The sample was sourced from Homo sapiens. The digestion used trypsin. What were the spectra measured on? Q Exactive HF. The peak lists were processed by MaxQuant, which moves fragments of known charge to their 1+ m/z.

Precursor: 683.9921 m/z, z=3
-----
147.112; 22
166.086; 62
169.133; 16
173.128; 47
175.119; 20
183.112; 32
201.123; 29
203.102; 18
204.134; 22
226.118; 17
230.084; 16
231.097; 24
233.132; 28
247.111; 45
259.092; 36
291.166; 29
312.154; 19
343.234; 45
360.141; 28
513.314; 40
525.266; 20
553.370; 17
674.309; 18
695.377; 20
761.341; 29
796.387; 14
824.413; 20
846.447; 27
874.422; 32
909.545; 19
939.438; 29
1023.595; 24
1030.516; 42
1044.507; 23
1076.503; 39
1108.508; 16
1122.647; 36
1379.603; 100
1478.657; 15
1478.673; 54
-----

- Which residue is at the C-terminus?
  Lysine, symbol K.

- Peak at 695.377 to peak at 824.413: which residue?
  The residue matching the gap of 129.036 is glutamate (E), residue mass 129.043.

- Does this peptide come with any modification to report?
  None to report.

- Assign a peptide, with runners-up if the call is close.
  * VTEEIVSSEHDEGLSFSGK	99%

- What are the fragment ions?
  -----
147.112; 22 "y1"
166.086; 62 "?"
169.133; 16 "?"
173.128; 47 "a2"
175.119; 20 "?"
183.112; 32 "b2-H2O"
201.123; 29 "b2"
203.102; 18 "int(TE-CO)"
204.134; 22 "y2"
226.118; 17 "?"
230.084; 16 "?"
231.097; 24 "int(TE)"
233.132; 28 "?"
247.111; 45 "?"
259.092; 36 "int(EE)"
291.166; 29 "y3"
312.154; 19 "b3-H2O"
343.234; 45 "?"
360.141; 28 "int(TEE)"
513.314; 40 "?"
525.266; 20 "y5"
553.370; 17 "?"
674.309; 18 "?"
695.377; 20 "y7"
761.341; 29 "?"
796.387; 14 "y15^2"
824.413; 20 "y8"
846.447; 27 "?"
874.422; 32 "?"
909.545; 19 "?"
939.438; 29 "y9"
1023.595; 24 "?"
1030.516; 42 "?"
1044.507; 23 "?"
1076.503; 39 "y10"
1108.508; 16 "?"
1122.647; 36 "?"
1379.603; 100 "y13"
1478.657; 15 "?"
1478.673; 54 "y14"
-----

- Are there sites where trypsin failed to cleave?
  None.

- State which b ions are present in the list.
  b2.

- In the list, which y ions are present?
  y1, y2, y3, y5, y7, y8, y9, y10, y13, y14 and y15.